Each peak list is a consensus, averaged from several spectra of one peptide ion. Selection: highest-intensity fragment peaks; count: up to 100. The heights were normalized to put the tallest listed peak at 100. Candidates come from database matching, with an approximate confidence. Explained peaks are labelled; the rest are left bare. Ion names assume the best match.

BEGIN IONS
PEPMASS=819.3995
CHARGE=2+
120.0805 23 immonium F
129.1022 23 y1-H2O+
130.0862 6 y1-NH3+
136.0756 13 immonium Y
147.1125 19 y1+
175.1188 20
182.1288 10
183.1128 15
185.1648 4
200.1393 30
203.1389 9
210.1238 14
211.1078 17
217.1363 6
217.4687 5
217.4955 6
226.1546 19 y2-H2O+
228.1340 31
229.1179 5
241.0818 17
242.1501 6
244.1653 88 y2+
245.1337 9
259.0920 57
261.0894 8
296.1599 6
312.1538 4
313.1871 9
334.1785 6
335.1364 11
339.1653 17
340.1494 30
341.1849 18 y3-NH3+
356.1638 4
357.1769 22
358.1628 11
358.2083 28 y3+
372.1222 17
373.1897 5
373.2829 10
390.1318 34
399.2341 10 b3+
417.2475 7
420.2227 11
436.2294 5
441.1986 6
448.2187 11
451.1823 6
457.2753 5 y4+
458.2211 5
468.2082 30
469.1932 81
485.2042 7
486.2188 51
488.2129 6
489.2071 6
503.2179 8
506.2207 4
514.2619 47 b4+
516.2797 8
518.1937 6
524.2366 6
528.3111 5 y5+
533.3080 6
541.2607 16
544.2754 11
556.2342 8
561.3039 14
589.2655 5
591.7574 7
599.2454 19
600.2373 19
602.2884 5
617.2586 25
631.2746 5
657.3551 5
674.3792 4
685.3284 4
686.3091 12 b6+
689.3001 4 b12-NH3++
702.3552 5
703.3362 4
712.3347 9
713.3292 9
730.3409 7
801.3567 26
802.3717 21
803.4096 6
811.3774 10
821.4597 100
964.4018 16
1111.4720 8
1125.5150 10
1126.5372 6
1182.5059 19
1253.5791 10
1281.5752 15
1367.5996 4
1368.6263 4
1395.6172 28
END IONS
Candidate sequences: {"RLEN[Deamidated]GDNYFAVNPK": 0.85, "RLENGDDYFAVNPK": 0.15}

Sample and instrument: This one is from Escherichia coli. Precursors were fragmented using HCD.